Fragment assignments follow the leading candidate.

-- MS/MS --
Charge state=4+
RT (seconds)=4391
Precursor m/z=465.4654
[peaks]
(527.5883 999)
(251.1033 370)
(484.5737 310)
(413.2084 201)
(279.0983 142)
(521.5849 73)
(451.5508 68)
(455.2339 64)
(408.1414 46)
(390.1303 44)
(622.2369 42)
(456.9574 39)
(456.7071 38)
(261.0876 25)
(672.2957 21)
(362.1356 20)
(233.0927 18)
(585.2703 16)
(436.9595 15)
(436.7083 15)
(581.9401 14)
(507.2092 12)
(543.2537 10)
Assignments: [(527.5883, "y13^3+"), (251.1033, "a2"), (484.5737, "y12^3+"), (413.2084, "y10^3+"), (279.0983, "b2"), (451.5508, "y11^3+"), (455.2339, "y7^2+"), (408.1414, "b3"), (390.1303, "b3-H2O"), (622.2369, "b5"), (261.0876, "b2-H2O"), (436.9595, "y14^4+ iso1"), (436.7083, "y14^4+"), (581.9401, "y14^3+"), (507.2092, "b4")]
Best candidate: DYEVDGRDYHFVTSR (fairly high)
PTMs: none | Molecular formula: C81H115N23O28 | Theoretical neutral mass: 1857.8282 Da | Matched intensity: 91% | Bond coverage: 6 of 14 | Protein match: Disks large homolog 1 (Dlg1, Q811D0) | Location: 753-767 | Taxon: Mus musculus | Neutral mass: 1857.832 Da | Order taken from the database: G6-D8, Y9-R15

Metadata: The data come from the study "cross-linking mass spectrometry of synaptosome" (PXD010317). Sample organism: Mus musculus. Synaptosomes/microsomes isolated by sucrose-gradient centrifugation, cross-linked with 1 mM DSSO, reduced, alkylated, Lys-C/trypsin digested, SCX fractionated; C18 reversed-phase LC on Orbitrap with CID-MS2-MS3-ETD-MS2 acquisition. Sample details: run type: fraction series; strain: C57BL/6; material: cerebellum; extract: synaptosome fraction; treatment: DSSO cross-linking; fraction: SCX fraction 17. The protease used was trypsin. The spectra come from LTQ Orbitrap Elite, and fragmentation was by CID.